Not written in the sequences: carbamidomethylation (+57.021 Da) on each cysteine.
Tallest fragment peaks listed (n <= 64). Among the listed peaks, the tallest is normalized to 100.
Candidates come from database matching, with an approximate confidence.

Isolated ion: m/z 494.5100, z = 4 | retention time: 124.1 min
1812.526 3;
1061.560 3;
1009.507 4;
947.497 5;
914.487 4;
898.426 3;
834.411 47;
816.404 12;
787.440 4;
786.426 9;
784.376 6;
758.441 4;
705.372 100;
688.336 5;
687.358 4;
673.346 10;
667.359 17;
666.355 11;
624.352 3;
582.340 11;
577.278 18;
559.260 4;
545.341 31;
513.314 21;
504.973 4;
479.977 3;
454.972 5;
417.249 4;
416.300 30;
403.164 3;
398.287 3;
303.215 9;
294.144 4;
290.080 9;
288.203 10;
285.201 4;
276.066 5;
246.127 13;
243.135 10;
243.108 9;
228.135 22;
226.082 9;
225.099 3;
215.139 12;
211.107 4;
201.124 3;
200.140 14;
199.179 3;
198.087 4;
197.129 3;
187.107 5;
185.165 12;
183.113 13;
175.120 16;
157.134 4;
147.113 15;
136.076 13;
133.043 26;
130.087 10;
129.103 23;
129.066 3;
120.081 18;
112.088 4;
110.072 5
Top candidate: RKLDCIQNLECEIRK - 99%
Modified residues: only the fixed ones | Elemental formula: C81H143N27O26S2 | Monoisotopic mass: 1974.0139 Da | Explained intensity: 63% | Source protein: Transcription regulator protein BACH2 (BACH2, Q9BYV9) | Location: 666-680 | Organism: Homo sapiens
Fragment ions: 705.37 (y5), 834.41 (y6), 545.34 (y4), 416.30 (y3), 133.04 (C(cam) immonium), 129.10 (y1-H2O), 228.14 (NL internal), 513.31 (b4), 147.11 (y1), 200.14 (y3-NH3++), 215.14 (LE-CO internal), 816.40 (y6-H2O), 130.09 (y1-NH3), 673.35 (b5), 243.14 (LE internal), 303.22 (y2), 290.08 (EC internal), 786.43 (b6), 243.11 (QN internal), 276.07 (DC internal), 947.50 (y7), 914.49 (b7), 687.36 (y5-H2O), 112.09 (R-NH3 immonium), 285.20 (b2), 398.29 (b3), 403.16 (LEC internal)

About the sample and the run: The origin of the sample is Homo sapiens. The sample: strain: HEK293T; material: cells; method: Q Exactive, data-dependent MS/MS. The digestion used trypsin. Precursor fragmentation: HCD.